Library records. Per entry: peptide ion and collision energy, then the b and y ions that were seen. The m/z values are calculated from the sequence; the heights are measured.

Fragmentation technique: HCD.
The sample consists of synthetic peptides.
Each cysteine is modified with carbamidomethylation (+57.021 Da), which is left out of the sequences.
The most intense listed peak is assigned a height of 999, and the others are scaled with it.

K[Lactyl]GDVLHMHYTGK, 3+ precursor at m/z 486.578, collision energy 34
• 147.113,999 "y1"
• 187.090,42 "b3^2"
• 204.134,702 "y2"
• 258.145,393 "b2"
• 303.156,118 "y5^2"
• 305.182,676 "y3"
• 361.695,172 "b6^2"
• 368.676,72 "y6^2"
• 373.172,826 "b3"
• 437.205,659 "y7^2"
• 468.245,671 "y4"
• 472.240,297 "b4"
• 493.747,349 "y8^2"
• 495.745,164 "b8^2"
• 543.282,181 "y9^2"
• 585.324,219 "b5"
• 600.795,200 "y10^2"
• 605.304,683 "y5"
• 629.306,737 "y11^2"
• 656.311,66 "b11^2"
• 722.383,249 "b6"
• 736.345,705 "y6"
• 853.424,141 "b7"
• 873.404,597 "y7"
• 986.488,247 "y8"
• 990.483,89 "b8"

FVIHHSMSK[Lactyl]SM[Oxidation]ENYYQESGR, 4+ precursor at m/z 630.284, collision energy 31
• 160.090,46 "y3^2"
• 175.119,402 "y1"
• 232.140,140 "y2"
• 247.144,161 "b2"
• 288.640,65 "y5^2"
• 317.677,23 "b5^2"
• 319.172,449 "y3"
• 360.228,11 "b3"
• 361.193,23 "b6^2"
• 409.538,48 "b10^3"
• 448.215,781 "y4"
• 497.287,15 "b4"
• 539.578,49 "b13^3"
• 556.239,43 "y13^3"
• 570.287,141 "b9^2"
• 576.274,999 "y5"
• 593.932,92 "b14^3"
• 613.803,27 "b10^2"
• 634.346,36 "b5"
• 646.764,20 "y10^2"
• 687.321,34 "b11^2"
• 721.378,79 "b6"
• 739.337,480 "y6"
• 751.842,131 "b12^2"
• 790.338,9 "y12^2"
• 808.863,42 "b13^2"
• 852.419,95 "b7"
• 890.395,129 "b14^2"
• 902.400,202 "y7"
• 939.451,11 "b8"
• 1139.567,64 "b9"
• 1145.486,18 "y9"
• 1373.634,14 "b11"

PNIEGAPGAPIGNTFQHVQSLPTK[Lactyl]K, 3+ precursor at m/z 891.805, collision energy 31
• 147.113,82 "y1"
• 212.103,999 "b2"
• 273.168,3 "y4^2"
• 325.187,351 "b3"
• 347.229,174 "y2"
• 437.256,18 "y7^2"
• 448.277,38 "y3"
• 454.230,232 "b4"
• 511.251,62 "b5"
• 545.329,641 "y4"
• 582.288,266 "b6"
• 658.413,61 "y5"
• 736.362,25 "b8"
• 743.407,18 "y12^2"
• 745.445,114 "y6"
• 800.428,8 "y13^2"
• 807.400,71 "b9"
• 828.939,37 "y14^2"
• 851.421,11 "b17^2"
• 873.504,89 "y7"
• 904.452,23 "b10"
• 934.007,328 "y16^2"
• 964.984,22 "b19^2"
• 969.526,35 "y17^2"
• 972.572,62 "y8"
• 998.037,54 "y18^2"
• 1008.500,12 "b20^2"
• 1017.536,10 "b11"
• 1046.563,664 "y19^2"
• 1074.558,7 "b12"
• 1082.081,14 "y20^2"
• 1109.631,91 "y9"
• 1110.592,72 "y21^2"
• 1113.569,24 "b22^2"
• 1175.114,53 "y22^2"
• 1231.656,11 "y23^2"
• 1237.690,13 "y10"
• 1288.677,9 "y24^2"
• 1289.648,25 "b14"
• 1384.758,34 "y11"
• 1436.717,2 "b15"
• 1485.806,29 "y12"
• 1564.775,5 "b16"
• 1599.849,13 "y13"
• 1656.870,47 "y14"
• 1867.007,18 "y16"

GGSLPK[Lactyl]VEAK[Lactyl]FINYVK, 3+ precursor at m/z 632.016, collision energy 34
• 115.050,48 "b2"
• 147.113,500 "y1"
• 202.082,498 "b3"
• 246.181,291 "y2"
• 315.166,110 "b4"
• 409.245,287 "y3"
• 412.219,97 "b5"
• 492.282,47 "y7^2"
• 523.287,659 "y4"
• 612.335,64 "b6"
• 636.372,586 "y5"
• 711.404,65 "b7"
• 783.440,999 "y6"
• 790.440,379 "y12^2"
• 911.483,54 "b9"
• 983.556,300 "y7"
• 1054.593,331 "y8"
• 1111.599,50 "b10"
• 1183.636,382 "y9"
• 1282.704,319 "y10"
• 1482.820,61 "y11"